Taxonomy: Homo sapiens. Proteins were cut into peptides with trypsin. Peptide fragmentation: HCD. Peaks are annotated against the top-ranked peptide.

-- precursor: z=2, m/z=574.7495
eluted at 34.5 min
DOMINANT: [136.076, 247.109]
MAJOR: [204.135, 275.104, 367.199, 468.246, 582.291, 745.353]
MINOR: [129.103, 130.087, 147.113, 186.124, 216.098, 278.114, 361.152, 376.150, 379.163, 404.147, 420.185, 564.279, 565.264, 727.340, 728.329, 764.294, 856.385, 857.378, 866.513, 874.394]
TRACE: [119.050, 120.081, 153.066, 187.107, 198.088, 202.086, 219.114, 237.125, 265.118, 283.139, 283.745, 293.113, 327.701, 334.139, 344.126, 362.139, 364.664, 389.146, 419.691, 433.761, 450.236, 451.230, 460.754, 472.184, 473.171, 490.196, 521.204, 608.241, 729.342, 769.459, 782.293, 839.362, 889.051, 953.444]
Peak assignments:
y1-H2O	129.103
y1-NH3	130.087
immonium Y	136.076
y1	147.113
y2-H2O	186.124
y2-NH3	187.107
int. NT-H2O	198.088
y2	204.135
int. NT	216.098
int. TY-CO	237.125
a2	247.109
int. TY	265.118
b2	275.104
int. YN	278.114
y5-NH3 2+	283.139
int. YE	293.113
int. YNT-H2O	361.152
y6-NH3 2+	364.664
y3	367.199
a3	376.150
int. YNT	379.163
b3	404.147
y4-H2O	450.236
y4	468.246
y5-H2O	564.279
y5-NH3	565.264
y5	582.291
y6-H2O	727.340
y6-NH3	728.329
y6	745.353
b6-H2O	764.294
y7-H2O	856.385
y7-NH3	857.378
y7	874.394
Possible peptides:
#1 [-17.0265]-QYEYNTYGK (confidence 99%)
Share of listed intensity explained: 89% | Bond coverage: 7 of 8 | Protein: Zinc finger protein 555 (ZNF555, Q8NEP9) | Species: Homo sapiens